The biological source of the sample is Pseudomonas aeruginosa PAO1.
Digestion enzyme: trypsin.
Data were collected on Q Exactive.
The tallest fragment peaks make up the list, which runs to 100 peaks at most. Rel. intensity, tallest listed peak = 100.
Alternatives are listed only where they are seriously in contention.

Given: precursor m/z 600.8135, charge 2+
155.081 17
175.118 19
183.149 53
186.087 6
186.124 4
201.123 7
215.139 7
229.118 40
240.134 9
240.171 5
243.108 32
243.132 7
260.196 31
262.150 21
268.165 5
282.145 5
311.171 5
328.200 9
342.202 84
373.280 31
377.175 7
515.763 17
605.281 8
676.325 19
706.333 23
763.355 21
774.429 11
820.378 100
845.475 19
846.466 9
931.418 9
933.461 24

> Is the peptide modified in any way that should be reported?
Nope.

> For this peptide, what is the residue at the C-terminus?
Arginine [R].

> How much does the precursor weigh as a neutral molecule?
That works out to 1199.612 Da: (m/z − 1.00728) × 2.

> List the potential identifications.
LGPIGSADEVSR
Confidence: very strong

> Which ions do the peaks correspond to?
| m/z | ion |
|---|---|
| 175.12 | y1 |
| 240.17 | a3 |
| 262.15 | y2 |
| 268.17 | b3 |
| 515.76 | y10^2+ |
| 676.33 | y6 |
| 763.36 | y7 |
| 820.38 | y8 |
| 933.46 | y9 |

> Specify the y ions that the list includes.
y1, y2, y6, y7, y8, y9 and y10.